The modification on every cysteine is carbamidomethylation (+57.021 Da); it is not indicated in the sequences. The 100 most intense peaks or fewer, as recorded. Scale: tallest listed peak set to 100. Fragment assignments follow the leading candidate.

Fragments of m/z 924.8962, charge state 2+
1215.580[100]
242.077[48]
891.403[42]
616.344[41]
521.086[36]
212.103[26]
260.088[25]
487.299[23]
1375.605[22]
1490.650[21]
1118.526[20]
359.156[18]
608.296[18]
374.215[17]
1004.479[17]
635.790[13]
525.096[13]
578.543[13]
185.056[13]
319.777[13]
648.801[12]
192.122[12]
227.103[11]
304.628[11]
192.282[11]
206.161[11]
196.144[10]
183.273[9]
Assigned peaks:
m/z 185.056: b_2-H2O
m/z 212.103: int PN
m/z 242.077: b_3-H2O
m/z 260.088: b_3
m/z 359.156: b_4
m/z 374.215: y_4
m/z 487.299: y_5
m/z 608.296: y_11++
m/z 616.344: y_6
m/z 891.403: y_8
m/z 1004.479: y_9
m/z 1118.526: y_10
m/z 1215.580: y_11
m/z 1375.605: y_12
m/z 1490.650: y_13
Top hit: DSGVDCPNICDELGRAA [0.99]
PTMs: only the fixed ones
Calculated mass: 1847.7778 Da
Precursor error: +0.0 ppm
Explained intensity: 72%
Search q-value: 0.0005
From protein: Glucosidase 2 subunit beta (CELE_ZK1307.8, G5EC87)
Location: 116-132
Cleavage: one end was not made by the enzyme
Residues whose order the peaks leave open: D1-G3, C10-D11, G14-A17

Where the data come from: The sample is from Caenorhabditis elegans. Conditions of this sample: strain: syp-4::ha(ie29); gfp::cosa-1(meIs8); genotype: HA-tagged SYP-4, GFP-tagged COSA-1; material: meiotic nuclei from germline; time: young adult (48 hours after L1); medium: peptone-enriched nematode growth medium with E. coli OP50; treatment: bait: anti-HA antibody (SYP-4::HA); extract: anti-HA immunoprecipitation, in-gel digestion. The proteins were cleaved with chymotrypsin.